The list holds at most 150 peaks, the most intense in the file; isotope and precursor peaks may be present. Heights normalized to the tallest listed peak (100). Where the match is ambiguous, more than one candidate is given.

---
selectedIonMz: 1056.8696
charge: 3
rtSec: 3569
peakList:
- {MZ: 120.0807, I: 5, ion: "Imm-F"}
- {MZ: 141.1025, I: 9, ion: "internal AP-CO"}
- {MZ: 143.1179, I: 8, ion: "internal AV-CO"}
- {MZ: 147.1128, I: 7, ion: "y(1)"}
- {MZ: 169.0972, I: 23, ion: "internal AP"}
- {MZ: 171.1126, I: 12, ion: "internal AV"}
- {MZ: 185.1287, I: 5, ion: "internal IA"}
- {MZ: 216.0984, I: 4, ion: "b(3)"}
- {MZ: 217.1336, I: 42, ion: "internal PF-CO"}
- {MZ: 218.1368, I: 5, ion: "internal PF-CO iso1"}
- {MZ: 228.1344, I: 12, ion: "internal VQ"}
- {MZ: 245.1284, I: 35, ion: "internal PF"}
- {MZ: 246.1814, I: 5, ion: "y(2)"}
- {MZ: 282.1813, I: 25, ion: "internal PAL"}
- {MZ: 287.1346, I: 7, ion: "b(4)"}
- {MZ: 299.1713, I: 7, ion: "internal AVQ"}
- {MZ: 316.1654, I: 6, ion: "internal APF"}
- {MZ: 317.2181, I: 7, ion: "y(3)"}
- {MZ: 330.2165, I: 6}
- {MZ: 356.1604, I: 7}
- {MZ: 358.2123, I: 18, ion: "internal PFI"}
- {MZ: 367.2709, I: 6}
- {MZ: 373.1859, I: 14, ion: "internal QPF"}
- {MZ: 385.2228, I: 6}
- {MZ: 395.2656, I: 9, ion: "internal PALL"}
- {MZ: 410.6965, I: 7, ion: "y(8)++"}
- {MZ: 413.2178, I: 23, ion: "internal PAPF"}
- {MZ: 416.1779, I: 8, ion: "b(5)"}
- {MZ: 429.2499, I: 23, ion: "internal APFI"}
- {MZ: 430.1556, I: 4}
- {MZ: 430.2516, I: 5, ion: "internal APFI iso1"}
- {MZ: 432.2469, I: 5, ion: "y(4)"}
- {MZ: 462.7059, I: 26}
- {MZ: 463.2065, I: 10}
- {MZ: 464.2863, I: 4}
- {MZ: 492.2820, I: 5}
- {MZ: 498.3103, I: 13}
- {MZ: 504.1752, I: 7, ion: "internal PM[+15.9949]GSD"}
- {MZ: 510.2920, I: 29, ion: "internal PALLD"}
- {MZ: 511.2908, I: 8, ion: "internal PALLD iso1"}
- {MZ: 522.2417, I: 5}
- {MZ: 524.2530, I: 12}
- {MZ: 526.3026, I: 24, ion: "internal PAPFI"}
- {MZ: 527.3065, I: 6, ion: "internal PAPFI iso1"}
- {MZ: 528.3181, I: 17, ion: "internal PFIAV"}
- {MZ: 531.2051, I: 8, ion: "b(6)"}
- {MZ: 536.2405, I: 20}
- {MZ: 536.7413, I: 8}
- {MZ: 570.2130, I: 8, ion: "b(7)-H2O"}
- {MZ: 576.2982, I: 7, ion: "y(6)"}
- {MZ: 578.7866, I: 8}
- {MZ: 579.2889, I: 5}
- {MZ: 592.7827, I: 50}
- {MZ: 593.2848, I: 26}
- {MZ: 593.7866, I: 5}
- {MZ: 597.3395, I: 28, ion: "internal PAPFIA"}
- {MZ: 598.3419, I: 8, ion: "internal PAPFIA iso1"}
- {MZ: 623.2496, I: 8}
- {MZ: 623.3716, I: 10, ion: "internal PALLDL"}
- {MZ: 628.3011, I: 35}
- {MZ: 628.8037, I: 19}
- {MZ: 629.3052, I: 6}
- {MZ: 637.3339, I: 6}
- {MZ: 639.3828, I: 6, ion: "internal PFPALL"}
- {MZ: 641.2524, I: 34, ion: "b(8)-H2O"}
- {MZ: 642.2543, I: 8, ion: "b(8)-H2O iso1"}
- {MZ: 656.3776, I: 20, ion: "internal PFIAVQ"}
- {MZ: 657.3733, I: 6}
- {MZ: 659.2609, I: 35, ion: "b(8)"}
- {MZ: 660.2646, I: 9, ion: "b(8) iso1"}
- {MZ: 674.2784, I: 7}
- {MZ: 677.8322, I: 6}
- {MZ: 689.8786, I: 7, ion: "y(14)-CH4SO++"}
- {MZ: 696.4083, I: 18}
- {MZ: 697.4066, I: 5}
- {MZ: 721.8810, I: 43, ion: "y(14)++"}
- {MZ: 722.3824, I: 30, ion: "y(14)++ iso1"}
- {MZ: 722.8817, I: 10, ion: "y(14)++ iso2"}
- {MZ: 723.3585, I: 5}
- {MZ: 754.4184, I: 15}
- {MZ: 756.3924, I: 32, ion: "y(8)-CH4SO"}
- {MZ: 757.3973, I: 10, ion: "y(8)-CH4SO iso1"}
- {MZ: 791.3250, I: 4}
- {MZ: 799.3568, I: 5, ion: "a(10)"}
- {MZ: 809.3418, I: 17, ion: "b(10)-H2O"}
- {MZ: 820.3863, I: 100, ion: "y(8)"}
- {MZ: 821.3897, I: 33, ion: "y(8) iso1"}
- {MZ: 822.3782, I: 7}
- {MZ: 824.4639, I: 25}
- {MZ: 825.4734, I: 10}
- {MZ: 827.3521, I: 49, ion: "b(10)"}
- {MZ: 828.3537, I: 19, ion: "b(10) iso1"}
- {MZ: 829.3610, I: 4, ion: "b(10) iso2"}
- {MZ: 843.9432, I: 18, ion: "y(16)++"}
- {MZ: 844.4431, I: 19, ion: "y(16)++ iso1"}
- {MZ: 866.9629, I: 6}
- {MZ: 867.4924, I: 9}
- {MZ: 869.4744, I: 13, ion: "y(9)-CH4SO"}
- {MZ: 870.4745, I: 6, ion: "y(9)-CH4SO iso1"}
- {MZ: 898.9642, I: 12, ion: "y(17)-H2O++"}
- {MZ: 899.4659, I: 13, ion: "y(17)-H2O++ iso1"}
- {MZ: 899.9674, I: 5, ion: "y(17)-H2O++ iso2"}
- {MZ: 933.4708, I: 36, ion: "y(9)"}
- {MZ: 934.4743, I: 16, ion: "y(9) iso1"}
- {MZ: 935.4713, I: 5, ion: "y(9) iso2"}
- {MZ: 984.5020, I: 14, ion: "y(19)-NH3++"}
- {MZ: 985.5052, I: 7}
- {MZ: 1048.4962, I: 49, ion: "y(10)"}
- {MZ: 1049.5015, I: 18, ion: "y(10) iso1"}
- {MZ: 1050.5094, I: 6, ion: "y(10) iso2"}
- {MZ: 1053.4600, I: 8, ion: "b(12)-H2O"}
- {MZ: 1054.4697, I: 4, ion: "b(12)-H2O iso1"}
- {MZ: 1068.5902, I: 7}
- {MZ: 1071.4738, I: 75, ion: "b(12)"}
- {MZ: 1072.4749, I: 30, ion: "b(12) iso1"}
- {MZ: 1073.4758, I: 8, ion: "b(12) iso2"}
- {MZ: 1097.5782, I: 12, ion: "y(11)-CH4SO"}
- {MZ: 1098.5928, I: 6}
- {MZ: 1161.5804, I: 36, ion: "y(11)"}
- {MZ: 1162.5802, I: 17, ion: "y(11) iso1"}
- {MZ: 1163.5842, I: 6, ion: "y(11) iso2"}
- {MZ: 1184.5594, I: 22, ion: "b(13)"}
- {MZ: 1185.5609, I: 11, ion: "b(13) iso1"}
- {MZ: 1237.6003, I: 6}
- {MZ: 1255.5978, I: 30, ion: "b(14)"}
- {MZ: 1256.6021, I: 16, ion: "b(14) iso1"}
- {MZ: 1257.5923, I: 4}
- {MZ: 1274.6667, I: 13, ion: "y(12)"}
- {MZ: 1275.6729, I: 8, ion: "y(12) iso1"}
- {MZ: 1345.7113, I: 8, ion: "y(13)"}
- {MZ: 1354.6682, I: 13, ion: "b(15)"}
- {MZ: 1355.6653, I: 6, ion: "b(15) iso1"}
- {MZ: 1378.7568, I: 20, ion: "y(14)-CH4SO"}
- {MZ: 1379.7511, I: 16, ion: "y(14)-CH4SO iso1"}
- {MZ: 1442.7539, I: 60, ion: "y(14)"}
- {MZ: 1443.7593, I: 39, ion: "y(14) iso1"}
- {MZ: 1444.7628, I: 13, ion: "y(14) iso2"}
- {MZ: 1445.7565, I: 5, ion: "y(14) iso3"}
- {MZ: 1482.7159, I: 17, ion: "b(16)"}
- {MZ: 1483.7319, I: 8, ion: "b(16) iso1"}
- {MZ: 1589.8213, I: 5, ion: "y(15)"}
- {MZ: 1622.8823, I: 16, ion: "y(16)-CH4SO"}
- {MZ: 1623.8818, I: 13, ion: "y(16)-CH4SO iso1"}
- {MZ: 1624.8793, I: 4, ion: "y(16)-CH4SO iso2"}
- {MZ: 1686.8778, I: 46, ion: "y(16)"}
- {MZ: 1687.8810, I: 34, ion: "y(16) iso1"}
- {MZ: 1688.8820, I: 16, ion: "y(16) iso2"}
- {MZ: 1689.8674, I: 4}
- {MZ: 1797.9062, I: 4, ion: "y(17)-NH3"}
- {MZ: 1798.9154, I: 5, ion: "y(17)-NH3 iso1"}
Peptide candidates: {"TGGAEDGAPAPFIAVQPFPALLDLPM[+15.9949]GSDAVK": "almost certain"}
Theoretical neutral mass: 3167.5849 Da
Error: +0.7 ppm
Share of listed intensity explained: 80%
Backbone bonds with an ion: 24 of 31
Species: Homo sapiens
Precursor neutral mass: 3167.587 Da
Order not shown by the fragments: T1-G3, G7-A8, P9-A10, P11-F12, P25-M26, G27-S28

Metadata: Sample: Homo sapiens. Digestion enzyme: trypsin. Peptides were fragmented with HCD.